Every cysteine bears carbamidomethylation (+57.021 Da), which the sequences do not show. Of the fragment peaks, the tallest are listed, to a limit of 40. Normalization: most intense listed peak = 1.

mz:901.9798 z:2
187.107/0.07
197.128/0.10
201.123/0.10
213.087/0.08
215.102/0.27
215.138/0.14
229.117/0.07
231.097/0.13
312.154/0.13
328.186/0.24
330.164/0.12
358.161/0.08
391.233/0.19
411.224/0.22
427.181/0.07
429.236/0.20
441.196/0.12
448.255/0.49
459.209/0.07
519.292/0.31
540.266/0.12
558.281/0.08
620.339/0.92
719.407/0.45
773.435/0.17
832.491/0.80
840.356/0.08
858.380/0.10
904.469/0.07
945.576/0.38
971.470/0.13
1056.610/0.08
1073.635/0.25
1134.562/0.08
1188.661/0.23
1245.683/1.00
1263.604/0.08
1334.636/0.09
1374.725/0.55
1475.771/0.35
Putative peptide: VDLTEGDQILVTAGPFK (0.99)
Modified residues: none
Monoisotopic mass: 1801.9462 Da
Mass error: -0.6 ppm
Intensity explained: 91%
Backbone bonds with an ion: 13 of 16
Precursor neutral mass: 1801.945 Da
Order not shown by the fragments: V1-D2, P15-K17
Assignments: 187.107 is a2, 197.128 is internal LT-18, 201.123 is internal VT, 213.087 is internal TE-18, 215.102 is b2, 215.138 is internal LT, 229.117 is internal DL, 231.097 is internal TE, 312.154 is internal DLT-18, 328.186 is b3, 330.164 is internal DLT, 391.233 is y3, 411.224 is b4-18, 429.236 is b4, 448.255 is y4, 459.209 is internal DLTE, 519.292 is y5, 540.266 is b5-18, 558.281 is b5, 620.339 is y6, 719.407 is y7, 832.491 is y8, 858.380 is b8, 945.576 is y9, 971.470 is b9, 1056.610 is y10-17, 1073.635 is y10, 1188.661 is y11, 1245.683 is y12, 1374.725 is y13, 1475.771 is y14

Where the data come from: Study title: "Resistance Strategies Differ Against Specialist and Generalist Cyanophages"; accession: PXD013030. Conditions of this sample: organism: Synechococcus; treatment: uninfected. Digestion was done with trypsin. Acquired on Q Exactive with HCD.